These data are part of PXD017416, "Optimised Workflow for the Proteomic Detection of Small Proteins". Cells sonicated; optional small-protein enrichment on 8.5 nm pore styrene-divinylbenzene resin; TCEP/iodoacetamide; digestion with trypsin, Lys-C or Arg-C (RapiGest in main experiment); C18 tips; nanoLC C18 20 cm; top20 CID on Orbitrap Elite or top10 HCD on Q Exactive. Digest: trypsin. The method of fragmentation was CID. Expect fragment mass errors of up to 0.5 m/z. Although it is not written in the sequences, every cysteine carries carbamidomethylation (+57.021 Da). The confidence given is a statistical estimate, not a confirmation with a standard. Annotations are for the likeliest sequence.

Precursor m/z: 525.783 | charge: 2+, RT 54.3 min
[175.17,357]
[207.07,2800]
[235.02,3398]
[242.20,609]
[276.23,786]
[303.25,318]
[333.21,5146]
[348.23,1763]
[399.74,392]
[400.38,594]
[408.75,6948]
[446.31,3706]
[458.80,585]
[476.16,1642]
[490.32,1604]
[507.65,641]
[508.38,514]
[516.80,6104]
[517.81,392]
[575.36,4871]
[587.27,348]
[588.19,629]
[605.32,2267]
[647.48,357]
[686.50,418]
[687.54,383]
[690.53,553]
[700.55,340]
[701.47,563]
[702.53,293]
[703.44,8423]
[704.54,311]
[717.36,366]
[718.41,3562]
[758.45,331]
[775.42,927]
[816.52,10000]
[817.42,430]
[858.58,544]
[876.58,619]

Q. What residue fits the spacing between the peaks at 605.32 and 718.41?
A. Observed 113.09, residue mass 113.08, matched to leucine or isoleucine (L/I).

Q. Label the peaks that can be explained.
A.
* 175.17 = y1
* 207.07 = a2
* 235.02 = b2
* 276.23 = y2
* 333.21 = y3
* 348.23 = b3
* 408.75 = y7^2
* 446.31 = y4
* 476.16 = b4
* 490.32 = y8^2
* 516.80 = prec-18^2
* 575.36 = y5
* 587.27 = b5-18
* 605.32 = b5
* 701.47 = b6-17
* 702.53 = b6-17 13C
* 703.44 = y6
* 704.54 = y6 13C
* 718.41 = b6
* 758.45 = b7-17
* 775.42 = b7
* 816.52 = y7
* 817.42 = y7 13C
* 858.58 = b8-18
* 876.58 = b8

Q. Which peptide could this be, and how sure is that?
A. AYLQELGTR (confidence 99%)

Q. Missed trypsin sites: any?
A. No.

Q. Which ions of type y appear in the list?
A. y1, y2, y3, y4, y5, y6, y7 and y8.